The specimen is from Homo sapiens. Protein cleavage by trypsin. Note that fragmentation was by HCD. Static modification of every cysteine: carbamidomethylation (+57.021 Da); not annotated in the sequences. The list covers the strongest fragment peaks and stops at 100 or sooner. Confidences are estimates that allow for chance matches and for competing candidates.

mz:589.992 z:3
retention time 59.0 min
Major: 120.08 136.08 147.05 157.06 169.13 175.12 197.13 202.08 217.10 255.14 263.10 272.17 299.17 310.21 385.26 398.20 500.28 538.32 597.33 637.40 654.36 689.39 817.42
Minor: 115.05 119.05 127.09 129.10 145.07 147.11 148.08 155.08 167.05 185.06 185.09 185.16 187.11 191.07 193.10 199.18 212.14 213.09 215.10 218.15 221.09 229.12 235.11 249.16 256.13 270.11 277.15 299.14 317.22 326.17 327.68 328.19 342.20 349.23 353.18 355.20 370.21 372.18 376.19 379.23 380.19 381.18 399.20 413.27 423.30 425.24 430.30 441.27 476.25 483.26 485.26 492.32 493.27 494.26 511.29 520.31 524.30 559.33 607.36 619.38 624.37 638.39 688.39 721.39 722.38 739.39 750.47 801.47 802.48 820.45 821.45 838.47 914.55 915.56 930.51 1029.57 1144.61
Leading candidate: SNPVILN[Deamidated]VLYGPDLPR - very strong
PTMs: deamidation on N7
Monoisotopic mass: 1766.9567 Da
Explained intensity: 74%
Bonds covered: 14 of 15
Protein match: Pregnancy-specific beta-1-glycoprotein 9 (PSG9, Q00887)
Protein positions: 321-336
Species: Homo sapiens
Order not shown by the fragments: S1-N2
Ion assignments: {"y1": 175.12, "y2": 272.17, "y3": 385.26, "y4": 500.28, "y5": 597.33, "y5^2+": 299.17, "y6": 654.36, "y6^2+": 327.68, "y7": 817.42, "y8": 930.51, "y9": 1029.57, "y10": 1144.61, "b2": 202.08, "b3": 299.14, "b4": 398.20, "b5": 511.29, "b6": 624.37, "b7": 739.39, "b8": 838.47, "y2-NH3": 255.14, "y4-NH3": 483.26, "b2-NH3": 185.06, "b4-H2O": 380.19, "b4-NH3": 381.18, "b5-H2O": 493.27, "b5-NH3": 494.26, "b7-H2O": 721.39, "b7-NH3": 722.38, "b8-H2O": 820.45, "b8-NH3": 821.45, "a4": 370.21, "int GP-CO": 127.09, "int GP": 155.08, "int PV-CO": 169.13, "int PD-CO": 185.09, "int N[Deamidated]V-CO": 187.11, "int YG-CO": 193.10, "int PV": 197.13, "int PD": 213.09, "int N[Deamidated]V": 215.10, "int YG": 221.09, "int LN[Deamidated]": 229.12, "int LY-CO": 249.16, "int GPD": 270.11, "int LY": 277.15, "int PVI": 310.21, "int PDL": 326.17, "int LN[Deamidated]V": 328.19, "int ILN[Deamidated]": 342.20, "int PVIL": 423.30, "int VILN[Deamidated]": 441.27, "int PVILN[Deamidated]": 538.32, "Imm-Y": 136.08}